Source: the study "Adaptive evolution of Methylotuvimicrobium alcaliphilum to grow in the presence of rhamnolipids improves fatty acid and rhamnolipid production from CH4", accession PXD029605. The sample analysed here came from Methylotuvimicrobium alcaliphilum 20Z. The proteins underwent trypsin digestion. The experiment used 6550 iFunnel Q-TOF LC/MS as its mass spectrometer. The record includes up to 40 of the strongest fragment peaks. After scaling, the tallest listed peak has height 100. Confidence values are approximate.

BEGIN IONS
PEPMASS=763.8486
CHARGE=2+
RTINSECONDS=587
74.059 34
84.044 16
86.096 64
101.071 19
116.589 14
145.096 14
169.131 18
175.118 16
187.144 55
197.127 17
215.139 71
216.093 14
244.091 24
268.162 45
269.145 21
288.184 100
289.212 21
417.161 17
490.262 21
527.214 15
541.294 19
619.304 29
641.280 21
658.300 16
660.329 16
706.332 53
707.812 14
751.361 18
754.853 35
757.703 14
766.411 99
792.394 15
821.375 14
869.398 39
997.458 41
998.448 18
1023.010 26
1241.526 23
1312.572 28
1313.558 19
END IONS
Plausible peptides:
1) LTADEQYSESDIR (99%)
PTMs: none
Calculated mass: 1525.6896 Da
Precursor mass error: -4.6 ppm
Intensity explained: 53%
Source protein: Polyribonucleotide nucleotidyltransferase (pnp, G4T3D9)
Species: Methylotuvimicrobium alcaliphilum
Stretches of unproven order: L1-T2, D4-E5, S10-I12
Matched peaks:
m/z 175.12: y(1) +R
m/z 490.26: y(4) +SDI
m/z 619.30: y(5) +E
m/z 706.33: y(6) +S
m/z 869.40: y(7) +Y
m/z 997.46: y(8) +Q
m/z 1241.53: y(10) +DE
m/z 1312.57: y(11) +A
m/z 215.14: b(2) +LT
m/z 658.30: b(6)
m/z 197.13: b(2)-H2O
m/z 268.16: b(3)-H2O
m/z 641.28: b(6)-NH3
m/z 187.14: a(2)
m/z 417.16: internal-TADE
m/z 74.06: imm T
m/z 84.04: imm E-H2O
m/z 86.10: imm L/I
m/z 101.07: imm Q